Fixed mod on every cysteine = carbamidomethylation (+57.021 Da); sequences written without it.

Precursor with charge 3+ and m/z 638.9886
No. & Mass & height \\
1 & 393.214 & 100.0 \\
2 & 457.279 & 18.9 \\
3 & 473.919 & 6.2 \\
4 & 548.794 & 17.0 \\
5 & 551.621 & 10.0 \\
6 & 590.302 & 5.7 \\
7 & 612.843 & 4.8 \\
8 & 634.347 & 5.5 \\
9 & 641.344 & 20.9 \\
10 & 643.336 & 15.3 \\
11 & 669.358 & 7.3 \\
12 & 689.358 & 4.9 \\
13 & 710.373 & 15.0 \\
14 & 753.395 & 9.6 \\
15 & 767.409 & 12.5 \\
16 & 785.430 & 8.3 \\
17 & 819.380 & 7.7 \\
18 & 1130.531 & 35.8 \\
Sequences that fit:
1. FDFSHGKPVDPEDLRR [90%]
Calculated mass: 1913.9384 Da
Mass error: +2.9 ppm
Share of listed intensity explained: 74%
Observed mass: 1913.944 Da
Order not fixed by the main ion series: F1-D2, S4-H5, P8-D10, P11-R16
Interpreted peaks: 393.21 -> y6²⁺; 1130.53 -> b10; 641.34 -> y11²⁺; 548.79 -> y9²⁺; 767.41 -> y6-H2O; 551.62 -> y14³⁺; 753.40 -> y13²⁺; 785.43 -> y6; 819.38 -> b7; 612.84 -> y10²⁺

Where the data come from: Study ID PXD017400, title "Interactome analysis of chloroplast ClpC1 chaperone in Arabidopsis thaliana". The sample under study is from Arabidopsis thaliana. Sample conditions: material: rosette leaf, StrepTactin affinity eluate. The peptides result from digestion with trypsin. Source instrument: Q Exactive.